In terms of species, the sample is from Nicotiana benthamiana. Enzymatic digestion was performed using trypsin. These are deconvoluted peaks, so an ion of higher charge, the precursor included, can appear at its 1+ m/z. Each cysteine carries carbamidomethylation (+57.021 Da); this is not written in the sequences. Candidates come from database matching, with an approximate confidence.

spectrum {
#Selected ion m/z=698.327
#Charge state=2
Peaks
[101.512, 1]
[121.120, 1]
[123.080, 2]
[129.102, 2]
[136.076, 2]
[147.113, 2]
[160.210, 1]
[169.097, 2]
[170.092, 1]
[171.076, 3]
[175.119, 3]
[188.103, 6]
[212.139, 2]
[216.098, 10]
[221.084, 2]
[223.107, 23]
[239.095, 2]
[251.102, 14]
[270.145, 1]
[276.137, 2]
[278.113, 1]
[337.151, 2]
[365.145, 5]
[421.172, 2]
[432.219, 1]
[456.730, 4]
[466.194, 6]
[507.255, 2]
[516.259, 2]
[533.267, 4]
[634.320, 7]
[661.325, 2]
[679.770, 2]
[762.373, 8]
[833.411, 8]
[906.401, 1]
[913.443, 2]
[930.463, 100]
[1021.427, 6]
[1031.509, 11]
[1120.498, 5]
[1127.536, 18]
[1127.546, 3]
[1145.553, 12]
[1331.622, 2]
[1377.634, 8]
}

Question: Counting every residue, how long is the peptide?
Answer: Residue count: 12.

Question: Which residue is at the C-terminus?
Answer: Arginine, R.

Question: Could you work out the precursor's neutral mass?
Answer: A neutral mass of 1394.639 Da follows from (m/z − 1.00728) × 2.

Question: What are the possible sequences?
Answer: {"SYNTPATQTQER": "99%"}

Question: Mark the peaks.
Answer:
  930.463 y_8
  223.107 a_2
  251.102 b_2
  1145.553 y_10
  1031.509 y_9
  216.098 internal NT
  762.373 y_6
  833.411 y_7
  188.103 internal NT-CO
  466.194 b_4
  365.145 b_3
  533.267 y_4
  456.730 y_8-H2O^2+
  1127.546 y_10-H2O
  175.119 y_1
  507.255 y_9-H2O^2+
  136.076 immonium Y
  661.325 y_5
  337.151 a_3
  516.259 y_9^2+
  169.097 internal PA
  913.443 y_8-NH3
  432.219 y_3
  270.145 internal TPA
  278.113 internal YN